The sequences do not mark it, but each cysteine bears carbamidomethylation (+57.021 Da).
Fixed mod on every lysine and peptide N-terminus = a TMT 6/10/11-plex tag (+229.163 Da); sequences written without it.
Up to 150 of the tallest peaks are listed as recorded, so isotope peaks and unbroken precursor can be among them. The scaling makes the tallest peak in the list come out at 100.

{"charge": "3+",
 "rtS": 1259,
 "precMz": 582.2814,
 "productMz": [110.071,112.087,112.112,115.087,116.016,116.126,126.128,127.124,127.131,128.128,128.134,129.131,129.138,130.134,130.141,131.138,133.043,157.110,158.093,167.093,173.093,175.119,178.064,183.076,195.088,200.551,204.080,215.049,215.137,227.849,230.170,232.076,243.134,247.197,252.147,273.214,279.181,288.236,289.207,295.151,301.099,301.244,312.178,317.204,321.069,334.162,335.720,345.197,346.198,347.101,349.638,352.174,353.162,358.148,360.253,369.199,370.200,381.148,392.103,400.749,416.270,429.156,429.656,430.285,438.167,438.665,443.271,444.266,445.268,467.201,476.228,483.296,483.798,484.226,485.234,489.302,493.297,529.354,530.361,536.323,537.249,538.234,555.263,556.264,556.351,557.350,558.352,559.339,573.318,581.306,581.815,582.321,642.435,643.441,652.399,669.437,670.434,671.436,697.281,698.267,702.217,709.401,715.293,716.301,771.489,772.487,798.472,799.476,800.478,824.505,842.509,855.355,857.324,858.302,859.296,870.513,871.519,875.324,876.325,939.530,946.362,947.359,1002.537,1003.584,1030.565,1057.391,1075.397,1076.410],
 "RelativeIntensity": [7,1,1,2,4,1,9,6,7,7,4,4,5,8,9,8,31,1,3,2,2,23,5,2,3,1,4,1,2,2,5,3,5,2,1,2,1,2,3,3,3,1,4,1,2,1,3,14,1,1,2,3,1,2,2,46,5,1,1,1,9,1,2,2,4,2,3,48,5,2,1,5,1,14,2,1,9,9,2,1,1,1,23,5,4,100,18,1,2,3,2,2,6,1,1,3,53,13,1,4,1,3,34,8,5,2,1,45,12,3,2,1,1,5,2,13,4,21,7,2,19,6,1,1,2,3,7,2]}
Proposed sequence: DVLLEACCADGHR
Match probability: 0.99
Modifications: only the fixed ones; Intensity explained: 86%; Organism: Homo sapiens; Observed mass: 1743.822 Da; Termini: one end was not made by the enzyme
Assigned peaks: imm(H) at 110.071, imm(R-NH3) at 112.087, reporter at 126.128, reporter at 127.124, reporter at 127.131, reporter at 128.128, reporter at 128.134, reporter at 129.131, reporter at 129.138, reporter at 130.134, reporter at 130.141, reporter at 131.138, imm(C(cam)) at 133.043, y1-H2O at 157.110, y1-NH3 at 158.093, int. GH-CO at 167.093, y1 at 175.119, int. GH at 195.088, int. AC-CO at 204.080, int. LE-CO at 215.137, intact tag at 230.170, int. AC at 232.076, int. LE at 243.134, y2-NH3 at 295.151, y2 at 312.178, a1 at 317.204, int. CC at 321.069, b1 at 345.197, b1 iso1 at 346.198, int. CAD at 347.101, y6-NH3²⁺ at 349.638, y3-NH3 at 352.174, y6²⁺ at 358.148, y3 at 369.199, y3 iso1 at 370.200, int. ACC at 392.103, a2 at 416.270, y7-NH3²⁺ at 429.656, y7²⁺ at 438.167, b2 at 444.266, b2 iso1 at 445.268, y4-NH3 at 467.201, y4 at 484.226, a3 at 529.354, a3 iso1 at 530.361, y5-H2O at 537.249, y5-NH3 at 538.234, y5 at 555.263, y5 iso1 at 556.264, b3 at 557.350, b3 iso1 at 558.352, a4 at 642.435, a4 iso1 at 643.441, b4 at 670.434, b4 iso1 at 671.436, y6-H2O at 697.281, y6-NH3 at 698.267, y6 at 715.293, y6 iso1 at 716.301, b5 at 799.476, b5 iso1 at 800.478, y7-NH3 at 858.302, b6 at 870.513, b6 iso1 at 871.519, y7 at 875.324, y7 iso1 at 876.325, y8 at 946.362, y8 iso1 at 947.359, y9-H2O at 1057.391, y9 at 1075.397

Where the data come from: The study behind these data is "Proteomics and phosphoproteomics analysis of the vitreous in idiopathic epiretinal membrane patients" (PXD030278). The sample was prepared from Homo sapiens. Sample conditions: material: vitreous humor. The peptides result from digestion with trypsin. Peptides were fragmented with HCD and the spectra were recorded on Orbitrap Exploris 480.